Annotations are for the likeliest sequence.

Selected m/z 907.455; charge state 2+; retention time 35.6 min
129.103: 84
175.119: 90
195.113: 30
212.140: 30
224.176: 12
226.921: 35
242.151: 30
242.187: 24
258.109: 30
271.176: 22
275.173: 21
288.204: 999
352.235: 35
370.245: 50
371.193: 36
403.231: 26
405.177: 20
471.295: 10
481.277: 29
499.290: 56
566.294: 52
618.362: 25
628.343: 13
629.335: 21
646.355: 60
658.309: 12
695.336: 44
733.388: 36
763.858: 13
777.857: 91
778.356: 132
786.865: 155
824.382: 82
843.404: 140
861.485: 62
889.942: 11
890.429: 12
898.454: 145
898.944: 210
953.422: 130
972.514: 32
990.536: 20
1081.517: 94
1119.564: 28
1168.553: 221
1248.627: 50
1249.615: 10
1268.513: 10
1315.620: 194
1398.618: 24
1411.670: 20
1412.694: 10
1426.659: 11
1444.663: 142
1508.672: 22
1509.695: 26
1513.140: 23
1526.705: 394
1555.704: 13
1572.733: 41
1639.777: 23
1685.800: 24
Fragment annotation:
- y1, 175.119
- y2, 288.204
- y3, 403.231
- y4, 566.294
- y5, 695.336
- y6, 824.382
- y7, 953.422
- y8, 1081.517
- y9, 1168.553
- y10, 1315.620
- y10 2+, 658.309
- y11, 1444.663
- y12, 1572.733
- y12 2+, 786.865
- y13, 1685.800
- y13 2+, 843.404
- b2, 242.187
- b3, 370.245
- b4, 499.290
- b5, 646.355
- b6, 733.388
- b7, 861.485
- b8, 990.536
- b9, 1119.564
- b10, 1248.627
- b11, 1411.670
- b12, 1526.705
- b12 2+, 763.858
- b13, 1639.777
- y2-NH3, 271.176
- y11-H2O, 1426.659
- y12-NH3, 1555.704
- y12-H2O 2+, 777.857
- y12-NH3 2+, 778.356
- b2-H2O, 224.176
- b3-H2O, 352.235
- b4-H2O, 481.277
- b5-H2O, 628.343
- b5-NH3, 629.335
- b8-H2O, 972.514
- b12-NH3, 1509.695
- a4, 471.295
- a5, 618.362
- prec-H2O 2+, 898.454
- prec-NH3 2+, 898.944
- internal-LQ, 242.151
- internal-QE, 258.109
- internal-LQE, 371.193
- internal-QEF, 405.177
Putative peptide: KLQEFSKEEEYDIR (confidence 0.99)
Chemical formula: C80H124N20O28 | Cleavages seen: 13 of 13

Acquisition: Biological source: Homo sapiens. Proteolysis: trypsin. For these spectra the fragmentation method was HCD.